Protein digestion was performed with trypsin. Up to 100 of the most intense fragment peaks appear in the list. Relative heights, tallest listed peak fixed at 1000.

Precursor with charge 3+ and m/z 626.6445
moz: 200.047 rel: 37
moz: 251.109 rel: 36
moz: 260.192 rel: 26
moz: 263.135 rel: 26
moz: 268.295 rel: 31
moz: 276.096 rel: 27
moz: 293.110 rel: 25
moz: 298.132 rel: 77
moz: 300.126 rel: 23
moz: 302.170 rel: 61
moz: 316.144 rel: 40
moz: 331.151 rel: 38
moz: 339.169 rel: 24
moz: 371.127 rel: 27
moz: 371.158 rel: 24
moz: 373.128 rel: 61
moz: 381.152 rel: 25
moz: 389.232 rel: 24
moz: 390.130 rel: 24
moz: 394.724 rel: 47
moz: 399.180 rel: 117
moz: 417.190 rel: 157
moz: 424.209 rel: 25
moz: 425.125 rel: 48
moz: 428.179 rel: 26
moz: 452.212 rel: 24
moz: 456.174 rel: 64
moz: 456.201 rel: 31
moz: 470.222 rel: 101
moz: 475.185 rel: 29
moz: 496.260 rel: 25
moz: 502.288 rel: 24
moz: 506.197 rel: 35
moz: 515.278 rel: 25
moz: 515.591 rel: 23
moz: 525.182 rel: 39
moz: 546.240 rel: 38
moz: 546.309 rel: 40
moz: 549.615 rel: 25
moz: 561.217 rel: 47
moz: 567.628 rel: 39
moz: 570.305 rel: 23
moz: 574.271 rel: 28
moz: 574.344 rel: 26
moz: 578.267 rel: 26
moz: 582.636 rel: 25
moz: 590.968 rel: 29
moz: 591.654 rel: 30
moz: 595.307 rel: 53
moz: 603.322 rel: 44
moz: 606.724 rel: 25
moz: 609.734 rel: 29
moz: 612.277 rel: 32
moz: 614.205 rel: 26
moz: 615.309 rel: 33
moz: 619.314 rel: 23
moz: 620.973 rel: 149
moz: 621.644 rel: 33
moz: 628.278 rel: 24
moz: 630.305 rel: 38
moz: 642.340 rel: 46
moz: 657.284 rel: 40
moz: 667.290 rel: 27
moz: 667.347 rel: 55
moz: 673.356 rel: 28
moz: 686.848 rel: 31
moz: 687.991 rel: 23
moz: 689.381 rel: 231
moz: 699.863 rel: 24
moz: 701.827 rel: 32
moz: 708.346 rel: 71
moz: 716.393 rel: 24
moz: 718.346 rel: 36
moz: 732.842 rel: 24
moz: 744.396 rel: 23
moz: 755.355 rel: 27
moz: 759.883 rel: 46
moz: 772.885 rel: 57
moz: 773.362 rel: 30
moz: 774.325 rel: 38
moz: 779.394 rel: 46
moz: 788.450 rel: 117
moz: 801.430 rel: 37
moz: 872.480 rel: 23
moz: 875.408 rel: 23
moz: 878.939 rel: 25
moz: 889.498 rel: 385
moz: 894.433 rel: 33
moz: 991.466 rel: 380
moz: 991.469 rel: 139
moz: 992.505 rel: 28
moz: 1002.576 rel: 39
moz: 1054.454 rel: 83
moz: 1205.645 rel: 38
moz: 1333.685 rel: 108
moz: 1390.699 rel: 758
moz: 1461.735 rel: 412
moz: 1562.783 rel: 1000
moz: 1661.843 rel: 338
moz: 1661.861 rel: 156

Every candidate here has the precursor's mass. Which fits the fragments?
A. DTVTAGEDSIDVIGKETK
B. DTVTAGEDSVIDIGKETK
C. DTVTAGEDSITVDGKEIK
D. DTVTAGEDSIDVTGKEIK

Candidate C.

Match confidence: 0.99
Explained peaks:
| m/z | ion |
|---|---|
| 260.192 | y2 |
| 302.170 | internal TVT |
| 394.724 | y7 2+ |
| 399.180 | b4-H2O |
| 417.190 | b4 |
| 470.222 | b5-H2O |
| 620.973 | parent-NH3 3+ |
| 667.347 | y12 2+ |
| 686.848 | y13-H2O 2+ |
| 689.381 | y6 |
| 772.885 | y15-H2O 2+ |
| 788.450 | y7 |
| 872.480 | y8-NH3 |
| 889.498 | y8 |
| 1002.576 | y9 |
| 1333.685 | y12 |
| 1390.699 | y13 |
| 1461.735 | y14 |
| 1562.783 | y15 |
| 1661.861 | y16 |